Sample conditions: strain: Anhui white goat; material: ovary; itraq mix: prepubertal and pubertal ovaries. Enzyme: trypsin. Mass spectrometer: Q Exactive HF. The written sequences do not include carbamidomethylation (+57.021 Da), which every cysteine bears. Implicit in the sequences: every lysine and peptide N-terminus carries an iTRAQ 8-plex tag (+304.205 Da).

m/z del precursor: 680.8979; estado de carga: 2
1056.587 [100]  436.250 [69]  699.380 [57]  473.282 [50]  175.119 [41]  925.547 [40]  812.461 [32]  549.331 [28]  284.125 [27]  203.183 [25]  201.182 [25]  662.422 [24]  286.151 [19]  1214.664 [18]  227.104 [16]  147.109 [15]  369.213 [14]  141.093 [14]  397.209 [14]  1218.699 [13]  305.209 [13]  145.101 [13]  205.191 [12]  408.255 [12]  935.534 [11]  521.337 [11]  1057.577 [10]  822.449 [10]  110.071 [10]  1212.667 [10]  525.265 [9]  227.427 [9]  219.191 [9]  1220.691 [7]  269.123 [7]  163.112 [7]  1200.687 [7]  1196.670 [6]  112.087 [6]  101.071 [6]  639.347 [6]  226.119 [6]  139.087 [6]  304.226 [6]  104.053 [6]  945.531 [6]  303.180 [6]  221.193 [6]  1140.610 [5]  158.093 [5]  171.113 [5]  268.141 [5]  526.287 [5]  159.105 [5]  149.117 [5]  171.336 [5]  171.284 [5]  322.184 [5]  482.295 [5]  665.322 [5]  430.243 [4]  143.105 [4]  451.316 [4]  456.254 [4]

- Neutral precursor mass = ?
  A neutral mass of 1359.781 Da follows from (m/z − 1.00728) × 2.

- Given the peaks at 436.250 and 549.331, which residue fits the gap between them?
  The gap comes to 113.081. The residue that fits is leucine or isoleucine (L/I), residue mass 113.084.

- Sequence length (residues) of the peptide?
  Residues: 9.

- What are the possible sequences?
  MILPEGIQR
Assignment confidence: almost certain, 99%

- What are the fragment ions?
  101.071	Imm-Q
104.053	Imm-M
112.087	Imm-R-NH3
158.093	y1-NH3
171.113	internal GI
175.119	y1
227.104	internal PE
284.125	internal PEG
286.151	y2-NH3
303.180	y2
397.209	internal LPEG
408.255	a1
436.250	b1
456.254	y4-NH3
473.282	y4
521.337	a2
525.265	internal PEGIQ
549.331	b2
662.422	b3
699.380	y6
812.461	y7
925.547	y8
945.531	b6